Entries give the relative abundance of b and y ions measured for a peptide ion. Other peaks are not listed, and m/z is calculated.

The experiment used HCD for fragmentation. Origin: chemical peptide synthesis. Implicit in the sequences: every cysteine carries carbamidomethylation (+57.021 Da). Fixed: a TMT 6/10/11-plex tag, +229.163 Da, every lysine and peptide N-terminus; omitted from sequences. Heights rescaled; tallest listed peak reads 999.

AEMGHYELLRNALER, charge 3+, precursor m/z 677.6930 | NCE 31
175.119 / 999 y1
301.207 / 100 b1
378.189 / 500 b5²⁺
430.250 / 200 b2
459.721 / 200 b6²⁺
492.801 / 300 y8²⁺
524.242 / 500 b7²⁺
580.784 / 200 b8²⁺
602.326 / 200 y5
618.312 / 400 b4
735.894 / 100 y12²⁺
755.371 / 200 b5
801.414 / 200 y13²⁺
807.917 / 100 b12²⁺
864.459 / 200 b13²⁺
928.980 / 599 b14²⁺

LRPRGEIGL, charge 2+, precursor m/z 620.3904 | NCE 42
132.102 / 302 y1
189.123 / 565 y2
302.207 / 94 y3
343.254 / 339 b1
376.758 / 452 b4²⁺
405.269 / 189 b5²⁺
469.790 / 999 b6²⁺
499.355 / 207 b2
526.332 / 113 b7²⁺
554.843 / 509 b8²⁺
596.408 / 94 b3
644.373 / 38 y6
741.425 / 679 y7
897.526 / 94 y8

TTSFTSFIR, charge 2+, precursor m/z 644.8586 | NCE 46
175.119 / 999 y1
288.203 / 110 y2
331.218 / 280 b1
432.266 / 210 b2
435.271 / 80 y3
519.298 / 679 b3
522.303 / 70 y4
623.351 / 60 y5
666.366 / 330 b4
767.414 / 240 b5
770.420 / 40 y6
854.446 / 130 b6
857.452 / 50 y7
958.499 / 40 y8

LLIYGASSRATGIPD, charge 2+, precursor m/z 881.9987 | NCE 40
231.098 / 480 y2
343.254 / 999 b1
456.338 / 819 b2
569.422 / 400 b3
595.858 / 60 b9²⁺
710.411 / 140 b12²⁺
729.389 / 30 y7
732.486 / 140 b4
766.954 / 50 b13²⁺
789.507 / 140 b5
815.480 / 10 b14²⁺
816.421 / 40 y8
860.544 / 140 b6
903.453 / 30 y9
974.490 / 20 y10
1031.512 / 150 y11
1194.575 / 220 y12
1307.659 / 140 y13
1419.816 / 20 b12
1420.743 / 150 y14